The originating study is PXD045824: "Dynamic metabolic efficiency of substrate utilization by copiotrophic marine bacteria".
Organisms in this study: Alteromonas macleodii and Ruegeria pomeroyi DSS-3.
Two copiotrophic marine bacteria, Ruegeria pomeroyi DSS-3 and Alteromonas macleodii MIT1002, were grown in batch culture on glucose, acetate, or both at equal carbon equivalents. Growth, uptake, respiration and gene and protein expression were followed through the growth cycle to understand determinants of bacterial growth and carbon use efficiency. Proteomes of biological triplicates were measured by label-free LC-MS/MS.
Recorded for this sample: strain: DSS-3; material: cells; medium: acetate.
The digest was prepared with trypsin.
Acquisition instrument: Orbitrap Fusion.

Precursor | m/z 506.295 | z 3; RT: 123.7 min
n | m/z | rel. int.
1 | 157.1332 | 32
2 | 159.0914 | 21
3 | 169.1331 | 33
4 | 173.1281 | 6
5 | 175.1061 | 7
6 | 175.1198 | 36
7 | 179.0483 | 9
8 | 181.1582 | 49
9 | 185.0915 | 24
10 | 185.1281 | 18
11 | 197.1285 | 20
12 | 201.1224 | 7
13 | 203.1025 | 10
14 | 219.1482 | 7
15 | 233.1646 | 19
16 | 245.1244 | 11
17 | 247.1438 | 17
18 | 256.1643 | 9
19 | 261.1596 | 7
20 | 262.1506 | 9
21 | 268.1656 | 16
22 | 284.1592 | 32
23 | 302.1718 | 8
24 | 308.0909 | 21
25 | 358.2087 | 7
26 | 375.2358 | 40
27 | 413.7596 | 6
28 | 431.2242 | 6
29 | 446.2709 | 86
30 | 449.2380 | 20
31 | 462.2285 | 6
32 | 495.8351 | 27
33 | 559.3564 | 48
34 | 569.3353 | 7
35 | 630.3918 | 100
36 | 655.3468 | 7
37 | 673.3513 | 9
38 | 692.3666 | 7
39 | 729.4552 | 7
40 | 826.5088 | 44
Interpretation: TTVFIEPVALALSR, almost certain, 99%
Theoretical neutral mass: 1515.8661 Da
Intensity explained: 82%
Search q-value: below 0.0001
Taxon: Ruegeria pomeroyi
Neutral mass: 1515.863 Da
Order not fixed by the main ion series: I5-E6
Peak labels:
157.1332 internal AL-CO
169.1331 internal PV-CO
173.1281 internal TV-CO
175.1061 a2
175.1198 y1
185.0915 b2-H2O
185.1281 internal AL
197.1285 internal PV
201.1224 internal TV
203.1025 b2
219.1482 internal VF-CO
233.1646 internal FI-CO
245.1244 y2-NH3
247.1438 internal VF
256.1643 internal ALA
261.1596 internal FI
262.1506 y2
268.1656 internal PVA
284.1592 b3-H2O
302.1718 b3
358.2087 y3-NH3
375.2358 y3
413.7596 y8(2+)
431.2242 b4-H2O
446.2709 y4
449.2380 b4
559.3564 y5
630.3918 y6
673.3513 b6-H2O
729.4552 y7
826.5088 y8